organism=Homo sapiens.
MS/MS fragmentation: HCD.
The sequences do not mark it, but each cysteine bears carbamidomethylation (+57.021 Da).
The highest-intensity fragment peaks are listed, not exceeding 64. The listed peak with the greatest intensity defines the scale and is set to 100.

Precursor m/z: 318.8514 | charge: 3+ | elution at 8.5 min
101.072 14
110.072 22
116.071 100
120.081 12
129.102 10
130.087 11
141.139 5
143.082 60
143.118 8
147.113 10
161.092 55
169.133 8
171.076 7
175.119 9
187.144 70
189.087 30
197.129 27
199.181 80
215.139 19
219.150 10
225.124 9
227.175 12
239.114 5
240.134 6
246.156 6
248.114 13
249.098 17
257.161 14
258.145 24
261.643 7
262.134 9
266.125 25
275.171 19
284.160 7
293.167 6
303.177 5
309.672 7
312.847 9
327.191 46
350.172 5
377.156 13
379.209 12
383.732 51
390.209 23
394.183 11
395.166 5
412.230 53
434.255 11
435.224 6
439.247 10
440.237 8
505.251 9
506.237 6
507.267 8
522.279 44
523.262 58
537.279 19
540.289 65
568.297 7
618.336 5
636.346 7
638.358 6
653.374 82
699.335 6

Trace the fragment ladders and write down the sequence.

Neutral mass 953.532 Da (precursor m/z 318.8514, 3+).

In the y series, reading runs from the C-terminus and begins at water plus a proton (19.018):
y1 147.113: +128.095 = K
y2 275.171: +128.058 = Q
y3 412.230: +137.059 = H
y4 540.289: +128.059 = Q
y5 653.374: +113.085 = L/I
Delta (MH+ - last y): 301.17 = a stretch of undetermined residues

Putting the steps together: <301.17>LQHQK. This is not a full sequence. Each L may be isoleucine.

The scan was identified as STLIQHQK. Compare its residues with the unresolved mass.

301.17: STL, 301.164 by calculation
The peptide's calculated mass is 953.529 Da.

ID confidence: fairly high
Not ruled out: TSLIQHQK (very low)
Matched peaks for the first candidate: 653.37 = y5+, 199.18 = int LI-CO, 187.14 = int TL-CO, 540.29 = y4+, 523.26 = y4-NH3+, 161.09 = a2+, 412.23 = y3+, 383.73 = y6++, 327.19 = y5++, 522.28 = y4-H2O+, 189.09 = b2+, 197.13 = int TL-H2O, 266.13 = int QH, 258.15 = y2-NH3+, 110.07 = imm(H), 215.14 = int TL, 275.17 = y2+, 101.07 = imm(Q), 257.16 = y2-H2O+, 227.18 = int LI, 379.21 = int IQH, 394.18 = int QHQ, 130.09 = y1-NH3+, 434.26 = y7++, 129.10 = y1-H2O+, 147.11 = y1+, 312.85 = parent-H2O+++, 262.13 = y4-NH3++, 507.27 = int IQHQ, 284.16 = b3-H2O+, 636.35 = y5-NH3+, 171.08 = b2-H2O+